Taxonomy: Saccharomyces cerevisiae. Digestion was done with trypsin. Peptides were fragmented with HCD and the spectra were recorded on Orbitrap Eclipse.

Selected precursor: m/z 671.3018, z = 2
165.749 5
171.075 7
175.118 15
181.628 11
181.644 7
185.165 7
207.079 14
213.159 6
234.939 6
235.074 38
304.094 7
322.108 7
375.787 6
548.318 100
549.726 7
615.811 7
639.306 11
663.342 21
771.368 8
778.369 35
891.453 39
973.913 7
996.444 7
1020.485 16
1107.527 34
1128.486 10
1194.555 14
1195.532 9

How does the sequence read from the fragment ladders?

Neutral mass 1340.589 Da (precursor m/z 671.3018, 2+).

The y series is read from the C-terminus and starts from water plus a proton (19.018):
y1 175.118: +156.100 = R
y? 548.318: +373.200 = an unresolved gap
y? 663.342: +115.024 = D
y? 778.369: +115.027 = D
y? 891.453: +113.084 = L/I
y? 1020.485: +129.032 = E
y? 1107.527: +87.042 = S
y? 1194.555: +87.028 = S
Going from the last y ion to the whole peptide (MH+): 147.04 = M(+15.99)

We read the b series from the N-terminus, starting from a proton (1.007):
b2 235.074: +234.067 = tentatively M(+15.99) + S, order unknown
b3 322.108: +87.034 = S

That gives M[Oxidation]SSELDD{373.200}R; these steps do not settle the rest. L = Leu or Ile.

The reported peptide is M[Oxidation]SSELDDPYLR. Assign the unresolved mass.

PYL accounts for the 373.200 gap (calc. 373.200).
Calculated mass 1340.592 Da; observed 1340.589 Da.

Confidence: confident, 99%
Peak identities: b2-CH4SO at 171.075, y1 at 175.118, a2 at 207.079, b2 at 235.074, b3-H2O at 304.094, b3 at 322.108, y4 at 548.318, y5 at 663.342, y6 at 778.369, y7 at 891.453, y8 at 1020.485, y9 at 1107.527, y10 at 1194.555